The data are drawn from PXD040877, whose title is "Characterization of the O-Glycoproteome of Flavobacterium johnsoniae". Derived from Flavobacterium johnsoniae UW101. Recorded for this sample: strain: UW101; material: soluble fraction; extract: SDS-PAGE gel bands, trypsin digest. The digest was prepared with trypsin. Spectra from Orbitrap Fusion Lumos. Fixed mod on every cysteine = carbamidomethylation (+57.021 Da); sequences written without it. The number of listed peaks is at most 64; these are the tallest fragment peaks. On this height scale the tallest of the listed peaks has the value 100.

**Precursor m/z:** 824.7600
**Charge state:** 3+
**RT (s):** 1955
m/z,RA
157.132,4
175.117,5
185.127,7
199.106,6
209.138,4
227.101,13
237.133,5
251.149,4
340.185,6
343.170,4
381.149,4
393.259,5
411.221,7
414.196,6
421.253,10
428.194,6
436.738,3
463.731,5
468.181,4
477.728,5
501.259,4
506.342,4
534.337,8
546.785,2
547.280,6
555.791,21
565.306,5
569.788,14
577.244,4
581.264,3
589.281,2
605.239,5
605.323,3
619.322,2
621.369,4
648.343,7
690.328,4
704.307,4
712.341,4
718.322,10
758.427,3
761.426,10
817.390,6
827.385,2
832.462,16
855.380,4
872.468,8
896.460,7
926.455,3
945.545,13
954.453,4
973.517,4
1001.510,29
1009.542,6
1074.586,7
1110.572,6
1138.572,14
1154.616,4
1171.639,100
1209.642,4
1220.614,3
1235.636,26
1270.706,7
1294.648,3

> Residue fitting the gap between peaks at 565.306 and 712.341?
The residue matching the gap of 147.035 is methionine (M) with oxidation, residue mass 147.035.

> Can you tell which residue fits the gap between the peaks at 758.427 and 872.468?
Gap 114.041: asparagine (N), residue mass 114.043.

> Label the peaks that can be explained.
| m/z | ion |
|---|---|
| 157.132 | a2 |
| 175.117 | y1 |
| 185.127 | b2 |
| 340.185 | internal PEI |
| 381.149 | internal HNE |
| 393.259 | a4 |
| 411.221 | internal PEIA |
| 421.253 | b4 |
| 436.738 | b8++ |
| 468.181 | internal SHNE |
| 501.259 | b9++ |
| 506.342 | a5 |
| 534.337 | b5 |
| 565.306 | y4 |
| 569.788 | b10++ |
| 619.322 | b11++ |
| 621.369 | b6 |
| 648.343 | y5-CH4SO |
| 712.341 | y5 |
| 758.427 | b7 |
| 761.426 | y6-CH4SO |
| 832.462 | y7-CH4SO |
| 872.468 | b8 |
| 896.460 | y7 |
| 926.455 | y15++ |
| 945.545 | y8-CH4SO |
| 973.517 | a9 |
| 1001.510 | b9 |
| 1009.542 | y8 |
| 1074.586 | y9-CH4SO |
| 1110.572 | a10 |
| 1138.572 | b10 |
| 1171.639 | y10-CH4SO |
| 1220.614 | b11-NH3 |
| 1235.636 | y10 |
| 1270.706 | y11-CH4SO |

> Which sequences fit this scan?
* LAVHLSHNEHVPEIAIM[+15.9949]YLNR: very strong

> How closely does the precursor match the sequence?
Calculated m/z 824.7654 implies an error of -6.5 ppm.

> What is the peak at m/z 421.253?
The ion b4 accounts for m/z 421.253: the first 4 residues (LAVH), charge 1+.

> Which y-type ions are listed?
y1, y4, y5, y7, y8, y10 and y15.

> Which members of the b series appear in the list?
b2, b4, b5, b6, b7, b8, b9, b10 and b11.